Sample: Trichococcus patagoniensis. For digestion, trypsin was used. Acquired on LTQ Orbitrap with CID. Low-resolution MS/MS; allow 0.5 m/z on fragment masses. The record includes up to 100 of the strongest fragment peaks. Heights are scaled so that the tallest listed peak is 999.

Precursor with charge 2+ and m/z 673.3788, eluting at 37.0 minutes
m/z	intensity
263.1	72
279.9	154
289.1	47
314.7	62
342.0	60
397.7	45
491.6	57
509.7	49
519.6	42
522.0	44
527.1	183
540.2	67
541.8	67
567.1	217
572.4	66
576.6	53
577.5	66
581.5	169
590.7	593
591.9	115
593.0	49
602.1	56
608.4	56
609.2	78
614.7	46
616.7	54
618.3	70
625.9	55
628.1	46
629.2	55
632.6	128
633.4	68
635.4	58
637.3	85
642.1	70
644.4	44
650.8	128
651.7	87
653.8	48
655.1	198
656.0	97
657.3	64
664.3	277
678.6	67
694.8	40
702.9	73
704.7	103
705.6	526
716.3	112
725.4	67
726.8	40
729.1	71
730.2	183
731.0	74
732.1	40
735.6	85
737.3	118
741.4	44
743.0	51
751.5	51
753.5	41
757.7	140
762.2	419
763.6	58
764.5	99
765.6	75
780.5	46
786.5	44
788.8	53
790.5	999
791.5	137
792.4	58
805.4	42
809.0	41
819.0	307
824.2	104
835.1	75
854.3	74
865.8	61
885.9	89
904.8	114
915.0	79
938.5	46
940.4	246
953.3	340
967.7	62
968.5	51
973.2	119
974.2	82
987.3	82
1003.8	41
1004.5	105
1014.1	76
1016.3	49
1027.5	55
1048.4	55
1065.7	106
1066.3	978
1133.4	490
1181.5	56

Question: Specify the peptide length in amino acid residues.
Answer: A total of 12 residues.

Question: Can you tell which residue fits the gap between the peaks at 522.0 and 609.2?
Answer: Measured gap 87.2 versus residue mass 87.0: a match to serine (S).

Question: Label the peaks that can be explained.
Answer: 279.9 -> y2 +NF | 522.0 -> y4 +EI | 609.2 -> y5 +S | 1004.5 -> y9 | 1133.4 -> y10 +E | 567.1 -> y10²⁺ | 342.0 -> b3 +LVE | 527.1 -> b5 +GK | 737.3 -> b7 +PL | 824.2 -> b8 +S | 953.3 -> b9 +E | 1066.3 -> b10 +I | 590.7 -> b11²⁺ +N | 987.3 -> y9-NH3 | 1048.4 -> b10-H2O | 664.3 -> precursor-H2O²⁺

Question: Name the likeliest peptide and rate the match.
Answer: LVEGKPLSEINF
ID confidence: near certain